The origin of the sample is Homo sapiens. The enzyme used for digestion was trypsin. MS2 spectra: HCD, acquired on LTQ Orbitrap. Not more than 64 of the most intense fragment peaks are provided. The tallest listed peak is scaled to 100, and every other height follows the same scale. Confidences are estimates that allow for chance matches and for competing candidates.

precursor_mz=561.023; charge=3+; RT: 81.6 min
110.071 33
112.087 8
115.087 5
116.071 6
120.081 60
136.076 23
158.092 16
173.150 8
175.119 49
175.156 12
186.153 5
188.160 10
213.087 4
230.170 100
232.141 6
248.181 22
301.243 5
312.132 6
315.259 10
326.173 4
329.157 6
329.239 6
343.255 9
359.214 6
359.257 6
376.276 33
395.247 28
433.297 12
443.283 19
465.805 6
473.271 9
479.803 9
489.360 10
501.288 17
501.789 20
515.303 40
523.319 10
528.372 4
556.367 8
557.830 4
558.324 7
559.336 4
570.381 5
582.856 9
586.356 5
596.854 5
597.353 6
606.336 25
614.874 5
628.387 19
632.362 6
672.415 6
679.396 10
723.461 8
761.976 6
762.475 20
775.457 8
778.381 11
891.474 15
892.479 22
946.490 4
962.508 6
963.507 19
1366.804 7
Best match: [+229.1629]-EK[+229.1629]LESFIK[+229.1629]
Certainty: 60%
Alternatives: [+229.1629]-ELK[+229.1629]TDFIK[+229.1629] [35%]
More than one peptide fits the precursor and some of the fragments.
Fragment assignments for the leading candidate: whole tag at 230.170; imm F at 120.081; y1 at 376.276; b5(2+) at 523.319; y2 at 489.360; b4(2+) at 479.803; y4 at 723.461; b1 at 359.214; b6(2+) isotope at 597.353; b6(2+) at 596.854
Likely also present: [+229.1629]-IGDLFNGR, charge 2, m/z 560.82; its peaks: y1 at 175.119; y2 at 232.141; b3 at 515.303; y5 at 606.336; b4 at 628.387; b5 at 775.457; y7 at 778.381